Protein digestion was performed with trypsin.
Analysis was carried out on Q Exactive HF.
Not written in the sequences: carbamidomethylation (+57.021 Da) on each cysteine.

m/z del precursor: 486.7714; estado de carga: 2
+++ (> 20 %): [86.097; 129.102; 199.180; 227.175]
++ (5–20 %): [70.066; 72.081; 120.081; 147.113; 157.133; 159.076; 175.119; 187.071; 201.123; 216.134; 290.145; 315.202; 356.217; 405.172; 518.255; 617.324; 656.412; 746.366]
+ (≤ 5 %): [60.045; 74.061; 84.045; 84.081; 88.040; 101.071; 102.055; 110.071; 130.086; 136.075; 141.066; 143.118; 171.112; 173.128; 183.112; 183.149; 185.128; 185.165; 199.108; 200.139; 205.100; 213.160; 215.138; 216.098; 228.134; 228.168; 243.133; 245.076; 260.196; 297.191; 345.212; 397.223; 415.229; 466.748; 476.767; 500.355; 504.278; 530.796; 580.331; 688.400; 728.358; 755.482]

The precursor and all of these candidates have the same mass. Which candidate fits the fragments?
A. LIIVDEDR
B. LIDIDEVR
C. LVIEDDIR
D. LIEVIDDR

D.

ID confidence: confident
Fragment annotation: imm V at 72.081; imm E-18 at 84.045; imm L/I at 86.097; imm D at 88.040; imm E at 102.055; y1 at 175.119; internal VI-28 at 185.165; a2 at 199.180; internal VI at 213.160; internal IE-28 at 215.138; b2 at 227.175; internal IE at 243.133; y2 at 290.145; b3 at 356.217; y3 at 405.172; y4 at 518.255; y5 at 617.324; y6-18 at 728.358; y6 at 746.366